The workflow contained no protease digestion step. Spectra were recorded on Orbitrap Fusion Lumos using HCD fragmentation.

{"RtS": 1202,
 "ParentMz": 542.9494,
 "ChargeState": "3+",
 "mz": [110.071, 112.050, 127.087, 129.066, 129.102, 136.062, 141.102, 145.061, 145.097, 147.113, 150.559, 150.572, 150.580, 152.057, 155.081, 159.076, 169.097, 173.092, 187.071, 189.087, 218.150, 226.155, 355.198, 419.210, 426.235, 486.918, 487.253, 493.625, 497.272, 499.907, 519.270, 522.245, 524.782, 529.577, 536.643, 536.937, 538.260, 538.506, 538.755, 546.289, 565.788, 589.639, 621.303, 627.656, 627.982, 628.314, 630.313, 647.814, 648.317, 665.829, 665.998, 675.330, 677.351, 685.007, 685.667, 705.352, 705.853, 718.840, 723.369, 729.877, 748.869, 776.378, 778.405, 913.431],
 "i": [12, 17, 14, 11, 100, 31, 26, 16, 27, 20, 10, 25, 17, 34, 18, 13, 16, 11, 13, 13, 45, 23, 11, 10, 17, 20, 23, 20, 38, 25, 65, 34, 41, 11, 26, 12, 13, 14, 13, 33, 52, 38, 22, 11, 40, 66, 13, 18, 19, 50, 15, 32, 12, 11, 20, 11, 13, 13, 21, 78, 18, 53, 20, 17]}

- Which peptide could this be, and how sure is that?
  APKAEPEKTEGAAEAK [secure]

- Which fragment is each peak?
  {"129.10": "y1-H2O", "729.88": "y14^2", "519.27": "y15^3", "776.38": "y8", "565.79": "y11^2", "665.83": "y13^2", "218.15": "y2", "497.27": "b5", "546.29": "y6", "675.33": "y7", "141.10": "a2", "487.25": "y14^3 M+1", "621.30": "y12-H2O^2", "723.37": "b7", "486.92": "y14^3", "147.11": "y1", "778.41": "y15^2", "426.24": "b8^2", "169.10": "b2", "705.85": "b14^2 M+1", "630.31": "y12^2", "355.20": "internal-PEK", "705.35": "b14^2"}